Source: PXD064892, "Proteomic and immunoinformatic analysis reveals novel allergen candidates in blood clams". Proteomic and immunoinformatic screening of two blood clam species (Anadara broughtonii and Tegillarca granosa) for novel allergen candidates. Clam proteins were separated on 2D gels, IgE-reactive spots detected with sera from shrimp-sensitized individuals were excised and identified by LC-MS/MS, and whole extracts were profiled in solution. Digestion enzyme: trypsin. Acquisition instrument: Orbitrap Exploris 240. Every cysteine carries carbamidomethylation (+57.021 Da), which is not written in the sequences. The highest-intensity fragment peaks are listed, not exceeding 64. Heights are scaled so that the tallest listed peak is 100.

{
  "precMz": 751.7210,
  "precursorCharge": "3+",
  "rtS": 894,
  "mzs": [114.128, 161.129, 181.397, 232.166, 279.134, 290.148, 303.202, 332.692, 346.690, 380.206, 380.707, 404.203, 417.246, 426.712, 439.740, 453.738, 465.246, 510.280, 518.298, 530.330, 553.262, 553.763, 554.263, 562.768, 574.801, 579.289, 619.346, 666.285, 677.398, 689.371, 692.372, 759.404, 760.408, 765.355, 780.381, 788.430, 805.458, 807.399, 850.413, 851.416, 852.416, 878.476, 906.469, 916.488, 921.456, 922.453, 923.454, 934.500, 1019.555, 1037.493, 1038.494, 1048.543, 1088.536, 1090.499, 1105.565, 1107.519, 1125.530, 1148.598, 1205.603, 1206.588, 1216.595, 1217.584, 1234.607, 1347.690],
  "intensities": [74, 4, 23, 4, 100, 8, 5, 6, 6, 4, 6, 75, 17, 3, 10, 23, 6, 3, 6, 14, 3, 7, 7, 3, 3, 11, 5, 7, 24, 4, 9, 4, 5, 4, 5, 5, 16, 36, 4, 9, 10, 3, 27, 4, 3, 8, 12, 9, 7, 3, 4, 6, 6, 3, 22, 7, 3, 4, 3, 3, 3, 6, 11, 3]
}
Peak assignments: no ion series assigned
Candidate sequences: none found
Precursor neutral mass: 2252.141 Da